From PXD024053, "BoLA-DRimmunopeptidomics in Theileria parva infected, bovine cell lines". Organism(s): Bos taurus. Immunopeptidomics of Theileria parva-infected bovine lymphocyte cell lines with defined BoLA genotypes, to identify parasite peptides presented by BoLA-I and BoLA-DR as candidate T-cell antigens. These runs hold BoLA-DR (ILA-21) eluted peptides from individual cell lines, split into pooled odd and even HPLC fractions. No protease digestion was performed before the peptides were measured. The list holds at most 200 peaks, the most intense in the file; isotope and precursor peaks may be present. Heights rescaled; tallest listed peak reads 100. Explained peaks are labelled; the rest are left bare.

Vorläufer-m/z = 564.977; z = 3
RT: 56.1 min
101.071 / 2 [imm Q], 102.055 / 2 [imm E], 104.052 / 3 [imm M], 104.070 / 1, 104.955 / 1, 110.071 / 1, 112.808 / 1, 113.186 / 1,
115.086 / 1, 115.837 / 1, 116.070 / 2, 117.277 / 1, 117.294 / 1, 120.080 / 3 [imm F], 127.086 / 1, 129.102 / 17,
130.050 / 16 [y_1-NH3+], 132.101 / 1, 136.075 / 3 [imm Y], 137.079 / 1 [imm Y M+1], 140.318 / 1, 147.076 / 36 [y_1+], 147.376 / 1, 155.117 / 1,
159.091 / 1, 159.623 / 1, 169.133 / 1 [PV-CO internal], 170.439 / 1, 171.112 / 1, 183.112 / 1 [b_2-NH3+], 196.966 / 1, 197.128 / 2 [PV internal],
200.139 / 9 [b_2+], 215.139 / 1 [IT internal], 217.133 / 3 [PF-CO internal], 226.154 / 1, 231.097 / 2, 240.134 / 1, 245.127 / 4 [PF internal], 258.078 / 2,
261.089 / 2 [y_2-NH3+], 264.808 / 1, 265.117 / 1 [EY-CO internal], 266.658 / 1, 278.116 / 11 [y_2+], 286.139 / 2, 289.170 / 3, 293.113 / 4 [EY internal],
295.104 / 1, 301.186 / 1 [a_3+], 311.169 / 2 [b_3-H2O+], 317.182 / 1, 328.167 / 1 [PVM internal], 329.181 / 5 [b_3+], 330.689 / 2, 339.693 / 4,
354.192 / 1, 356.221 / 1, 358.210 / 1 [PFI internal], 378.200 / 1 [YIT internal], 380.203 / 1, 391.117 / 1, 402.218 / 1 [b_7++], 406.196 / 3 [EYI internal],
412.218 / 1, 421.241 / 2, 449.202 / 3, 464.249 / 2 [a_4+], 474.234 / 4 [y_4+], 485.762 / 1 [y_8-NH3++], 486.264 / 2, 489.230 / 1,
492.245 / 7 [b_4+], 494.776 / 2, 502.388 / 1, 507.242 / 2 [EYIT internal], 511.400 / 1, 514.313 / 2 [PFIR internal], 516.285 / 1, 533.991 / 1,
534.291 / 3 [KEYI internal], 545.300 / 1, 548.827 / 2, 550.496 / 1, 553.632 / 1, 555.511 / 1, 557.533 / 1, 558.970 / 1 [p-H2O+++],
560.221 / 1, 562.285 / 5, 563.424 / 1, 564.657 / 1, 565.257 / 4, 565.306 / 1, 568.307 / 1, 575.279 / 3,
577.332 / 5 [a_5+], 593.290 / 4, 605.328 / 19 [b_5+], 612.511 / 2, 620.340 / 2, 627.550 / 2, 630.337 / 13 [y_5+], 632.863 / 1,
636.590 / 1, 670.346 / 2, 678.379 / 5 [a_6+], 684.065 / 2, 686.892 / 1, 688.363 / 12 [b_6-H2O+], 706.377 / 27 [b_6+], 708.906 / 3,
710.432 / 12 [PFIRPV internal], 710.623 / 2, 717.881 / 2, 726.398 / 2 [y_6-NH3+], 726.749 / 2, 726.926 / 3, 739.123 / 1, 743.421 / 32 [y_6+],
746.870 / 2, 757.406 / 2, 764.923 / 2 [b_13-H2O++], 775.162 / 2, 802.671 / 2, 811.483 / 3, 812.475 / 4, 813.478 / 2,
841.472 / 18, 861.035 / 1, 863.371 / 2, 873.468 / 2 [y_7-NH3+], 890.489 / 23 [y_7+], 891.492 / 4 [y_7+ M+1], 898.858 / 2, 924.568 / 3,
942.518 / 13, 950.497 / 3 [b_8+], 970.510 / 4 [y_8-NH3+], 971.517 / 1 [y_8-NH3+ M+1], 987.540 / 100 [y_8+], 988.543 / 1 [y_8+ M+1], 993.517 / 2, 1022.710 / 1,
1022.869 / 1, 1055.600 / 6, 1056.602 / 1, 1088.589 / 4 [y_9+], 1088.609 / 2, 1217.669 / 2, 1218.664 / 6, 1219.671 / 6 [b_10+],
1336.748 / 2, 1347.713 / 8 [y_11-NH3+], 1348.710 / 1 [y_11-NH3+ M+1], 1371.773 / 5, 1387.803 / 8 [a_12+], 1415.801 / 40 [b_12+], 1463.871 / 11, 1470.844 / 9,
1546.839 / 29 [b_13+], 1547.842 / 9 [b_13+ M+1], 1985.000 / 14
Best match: AKEYITPFIRPVMQ
Match confidence: 0.99
PTMs: none
Molecular formula: C79H125N19O20S
Matched intensity: 67%
Bonds covered: 11 of 13
Source protein: Importin 7 (IPO7, E1BGE5)
Protein positions: 531-544
Observed mass: 1691.909 Da
Order taken from the database: A1-K2, P11-V12